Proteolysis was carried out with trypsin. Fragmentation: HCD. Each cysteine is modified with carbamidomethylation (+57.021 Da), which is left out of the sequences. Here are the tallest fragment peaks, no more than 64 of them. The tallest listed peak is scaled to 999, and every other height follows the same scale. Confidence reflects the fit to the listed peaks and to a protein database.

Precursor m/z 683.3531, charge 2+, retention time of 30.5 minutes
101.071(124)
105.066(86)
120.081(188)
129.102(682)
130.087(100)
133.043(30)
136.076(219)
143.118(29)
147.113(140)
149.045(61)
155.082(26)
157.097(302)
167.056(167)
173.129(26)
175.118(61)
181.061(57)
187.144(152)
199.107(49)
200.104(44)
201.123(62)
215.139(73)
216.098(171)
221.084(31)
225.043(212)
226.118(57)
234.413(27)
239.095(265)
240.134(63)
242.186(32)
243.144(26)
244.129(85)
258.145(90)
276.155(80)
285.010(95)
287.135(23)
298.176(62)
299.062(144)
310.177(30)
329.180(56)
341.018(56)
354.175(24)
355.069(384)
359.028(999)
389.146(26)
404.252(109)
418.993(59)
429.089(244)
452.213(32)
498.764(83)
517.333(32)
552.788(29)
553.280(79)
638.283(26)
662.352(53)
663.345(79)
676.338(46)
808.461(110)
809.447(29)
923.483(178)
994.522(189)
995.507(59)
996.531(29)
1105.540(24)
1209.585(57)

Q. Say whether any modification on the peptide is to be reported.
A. Yes, the peptide carries carbamylation on the N-terminus.

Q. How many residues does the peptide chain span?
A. Residue count: 12.

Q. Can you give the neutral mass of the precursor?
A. First m/z − 1.00728, then × 2: 1364.692 Da.

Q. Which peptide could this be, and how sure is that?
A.
1) [Carbamyl]-LSQADGSFLKEK (confident, 99%)

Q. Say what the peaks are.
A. {"101.071": "Q immonium", "120.081": "F immonium", "129.102": "a1", "130.087": "y1-NH3", "147.113": "y1", "157.097": "b1", "226.118": "b2-H2O", "244.129": "b2", "258.145": "y2-H2O", "276.155": "y2", "287.135": "int(SQA)", "354.175": "b3-H2O", "404.252": "y3", "517.333": "y4", "552.788": "y10-H2O++", "553.280": "y10-NH3++", "808.461": "y7", "923.483": "y8", "994.522": "y9", "1105.540": "y10-NH3"}

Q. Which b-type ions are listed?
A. b1 and b2.

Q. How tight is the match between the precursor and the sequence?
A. Referenced to the computed m/z of 683.3541, the error is -1.4 ppm.